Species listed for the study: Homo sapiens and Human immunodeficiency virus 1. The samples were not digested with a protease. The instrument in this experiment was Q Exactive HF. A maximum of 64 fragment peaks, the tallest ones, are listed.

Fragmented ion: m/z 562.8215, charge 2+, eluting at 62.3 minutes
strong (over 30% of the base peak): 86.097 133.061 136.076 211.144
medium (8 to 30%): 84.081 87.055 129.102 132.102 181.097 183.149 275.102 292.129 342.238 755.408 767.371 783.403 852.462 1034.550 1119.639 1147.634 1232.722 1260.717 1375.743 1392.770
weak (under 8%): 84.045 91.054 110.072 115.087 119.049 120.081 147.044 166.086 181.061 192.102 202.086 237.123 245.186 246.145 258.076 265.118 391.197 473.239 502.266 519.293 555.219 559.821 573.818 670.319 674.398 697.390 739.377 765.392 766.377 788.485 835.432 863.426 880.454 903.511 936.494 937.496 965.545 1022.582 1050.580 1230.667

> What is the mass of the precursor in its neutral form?
1123.628 Da, found by subtracting 1.00728 from the m/z and multiplying the difference by 2.

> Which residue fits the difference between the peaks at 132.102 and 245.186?
The difference is 113.084, which corresponds to leucine or isoleucine (L/I), residue mass 113.084.

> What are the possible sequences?
1. YTKNYLPLL - 0.99

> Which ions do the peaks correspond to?
immonium K-NH3: 84.081
immonium L/I: 86.097
immonium N: 87.055
y1: 132.102
immonium Y: 136.076
a2: 237.123
y2: 245.186
b2: 265.118
y3: 342.238
internal-NYL: 391.197
internal-KNYL: 519.293
b5: 670.319
a6: 755.408
b6-H2O: 765.392
b6-NH3: 766.377
b6: 783.403
a7: 852.462
b7-NH3: 863.426
b7: 880.454

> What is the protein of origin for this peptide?
RNA-binding protein 27 (RBM27, Q9P2N5, Homo sapiens), residues 73 to 81.

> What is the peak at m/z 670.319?
The ion b5 gives the peak at m/z 670.319; it corresponds to the first 5 residues (YTKNY), charge 1+.